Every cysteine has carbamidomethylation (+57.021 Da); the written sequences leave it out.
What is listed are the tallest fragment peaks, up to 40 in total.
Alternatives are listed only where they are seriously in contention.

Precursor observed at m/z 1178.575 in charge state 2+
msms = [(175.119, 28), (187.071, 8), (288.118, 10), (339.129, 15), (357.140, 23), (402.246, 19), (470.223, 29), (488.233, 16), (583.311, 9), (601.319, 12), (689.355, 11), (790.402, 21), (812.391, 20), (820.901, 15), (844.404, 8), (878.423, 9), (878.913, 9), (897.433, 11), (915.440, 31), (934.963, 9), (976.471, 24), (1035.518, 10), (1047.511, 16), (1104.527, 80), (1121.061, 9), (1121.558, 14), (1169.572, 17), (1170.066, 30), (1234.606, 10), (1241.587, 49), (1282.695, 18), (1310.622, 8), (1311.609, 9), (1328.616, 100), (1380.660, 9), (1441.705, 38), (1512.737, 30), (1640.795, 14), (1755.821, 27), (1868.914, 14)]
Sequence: DATSLLDQAISHGAGETSAEQVR
Probability correct: 99%
Calculated monoisotopic mass: 2355.1302 Da
Explained intensity: 92%
Bond coverage: 17 of 22
Source protein: DNA polymerase III subunit gamma/tau (dnaX, Q5LML3)
Residues: 227-249
Organism: Ruegeria pomeroyi
Observed mass: 2355.135 Da
Annotated peaks:
* 175.12 = y1
* 187.07 = b2
* 288.12 = b3
* 357.14 = b4-H2O
* 402.25 = y3
* 470.22 = b5-H2O
* 488.23 = b5
* 583.31 = b6-H2O
* 601.32 = b6
* 689.36 = y6
* 790.40 = y7
* 812.39 = y16-NH3^2+
* 820.90 = y16^2+
* 844.40 = b8
* 878.42 = y17^2+
* 897.43 = b9-H2O
* 915.44 = b9
* 934.96 = y18^2+
* 976.47 = y9
* 1047.51 = y10
* 1104.53 = y11
* 1121.06 = y22^2+
* 1121.56 = y22^2+ iso1
* 1169.57 = parent-H2O^2+
* 1170.07 = parent-NH3^2+
* 1234.61 = b12-H2O
* 1241.59 = y12
* 1328.62 = y13
* 1380.66 = b14
* 1441.71 = y14
* 1512.74 = y15
* 1640.80 = y16
* 1755.82 = y17
* 1868.91 = y18

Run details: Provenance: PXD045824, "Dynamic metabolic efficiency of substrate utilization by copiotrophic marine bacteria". Species in the dataset: Alteromonas macleodii and Ruegeria pomeroyi DSS-3. Conditions of this sample: strain: DSS-3; material: cells; medium: glucose + acetate. Protease: trypsin. Analysis was carried out on Orbitrap Fusion.